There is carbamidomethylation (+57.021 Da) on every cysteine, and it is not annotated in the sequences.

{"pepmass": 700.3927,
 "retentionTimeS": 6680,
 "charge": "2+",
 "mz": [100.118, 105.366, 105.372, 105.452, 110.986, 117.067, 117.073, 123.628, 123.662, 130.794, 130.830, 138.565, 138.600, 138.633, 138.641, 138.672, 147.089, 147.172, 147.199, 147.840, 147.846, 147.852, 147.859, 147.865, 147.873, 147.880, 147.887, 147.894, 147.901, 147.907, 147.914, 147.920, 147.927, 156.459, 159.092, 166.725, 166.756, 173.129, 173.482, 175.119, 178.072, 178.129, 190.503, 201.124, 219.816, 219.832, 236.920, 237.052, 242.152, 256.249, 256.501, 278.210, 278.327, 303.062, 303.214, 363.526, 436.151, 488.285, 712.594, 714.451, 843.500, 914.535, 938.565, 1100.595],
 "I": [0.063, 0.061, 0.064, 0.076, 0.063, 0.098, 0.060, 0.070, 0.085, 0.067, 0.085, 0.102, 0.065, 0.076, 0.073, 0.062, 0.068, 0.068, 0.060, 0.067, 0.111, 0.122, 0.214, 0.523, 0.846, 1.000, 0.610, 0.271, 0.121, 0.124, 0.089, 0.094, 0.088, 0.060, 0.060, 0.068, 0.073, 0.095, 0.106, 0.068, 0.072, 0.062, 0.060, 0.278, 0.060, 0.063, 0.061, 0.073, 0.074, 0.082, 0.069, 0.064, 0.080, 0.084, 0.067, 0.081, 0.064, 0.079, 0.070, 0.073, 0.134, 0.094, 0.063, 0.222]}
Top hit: SLVGEAEIIVVDR (prob. 90%)
Mods: none; Chemical formula: C61H106N16O21; Monoisotopic mass: 1398.7718 Da; Cleavages seen: 7 of 12; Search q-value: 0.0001; From protein: Glycosyl transferase, group 2 family protein (DVU_2059, Q72AD8); Taxon: Nitratidesulfovibrio vulgaris; Neutral mass: 1398.771 Da
Labelled peaks: 173.129: a2, 175.119: y1, 201.124: b2, 488.285: y4, 714.451: y6, 843.500: y7, 914.535: y8, 1100.595: y10

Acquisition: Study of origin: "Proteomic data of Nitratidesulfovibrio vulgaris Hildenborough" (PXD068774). The sample was taken from Nitratidesulfovibrio vulgaris str. Hildenborough. The study examines how the sulfonamide antibiotic sulfamethoxazole (SMX) affects the physiology and proteome of the sulfate-reducing bacterium Nitratidesulfovibrio vulgaris Hildenborough, which transforms SMX anaerobically. Triplicate cultures grown on hydrogen plus acetate with sulfate, with or without 100 µM SMX, and SMX cultures grown with lactate and sulfate were harvested in stationary phase for label-free shotgun proteomics. Conditions of this sample: strain: Hildenborough DSM 644; material: whole cell pellet; treatment: no sulfamethoxazole; dose: 0 µM; medium: hydrogen, acetate, sulfate; time: day 31, late stationary phase; extract: tryptic digest of crude extract. Enzyme: trypsin. MS2 spectra: HCD, acquired on Orbitrap Fusion.